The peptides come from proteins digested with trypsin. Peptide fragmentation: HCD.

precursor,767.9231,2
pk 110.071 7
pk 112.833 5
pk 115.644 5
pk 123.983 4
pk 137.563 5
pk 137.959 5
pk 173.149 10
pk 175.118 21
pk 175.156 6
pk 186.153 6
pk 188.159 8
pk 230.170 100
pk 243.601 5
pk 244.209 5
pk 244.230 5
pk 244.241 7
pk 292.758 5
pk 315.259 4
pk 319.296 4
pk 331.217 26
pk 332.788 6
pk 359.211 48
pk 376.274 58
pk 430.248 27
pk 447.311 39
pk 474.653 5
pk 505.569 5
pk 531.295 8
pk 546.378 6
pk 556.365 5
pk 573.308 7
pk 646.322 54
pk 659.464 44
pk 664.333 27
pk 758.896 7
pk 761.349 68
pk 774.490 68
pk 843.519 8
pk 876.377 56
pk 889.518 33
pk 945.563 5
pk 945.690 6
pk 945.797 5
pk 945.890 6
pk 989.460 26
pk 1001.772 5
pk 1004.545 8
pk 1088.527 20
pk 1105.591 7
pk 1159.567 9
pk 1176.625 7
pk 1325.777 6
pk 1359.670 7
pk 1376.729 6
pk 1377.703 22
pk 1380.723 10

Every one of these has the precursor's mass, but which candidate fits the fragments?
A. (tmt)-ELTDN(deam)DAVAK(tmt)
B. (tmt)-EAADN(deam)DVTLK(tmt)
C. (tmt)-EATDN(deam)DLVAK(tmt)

C
In terms of matched b and y ions, the counts are 8 for A, 6 for B and 18 for C.

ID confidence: 99%
Assigned peaks: 230.170 -> cleaved tag | 774.490 -> y(5) | 761.349 -> b(5) | 376.274 -> y(1) | 876.377 -> b(6) | 646.322 -> b(4) | 359.211 -> b(1) | 659.464 -> y(4) | 447.311 -> y(2) | 889.518 -> y(6) | 430.248 -> b(2) | 331.217 -> a(1) | 989.460 -> b(7) | 1088.527 -> b(8) | 1159.567 -> b(9) | 531.295 -> b(3) | 1004.545 -> y(7) | 1105.591 -> y(8) | 1176.625 -> y(9) | 546.378 -> y(3)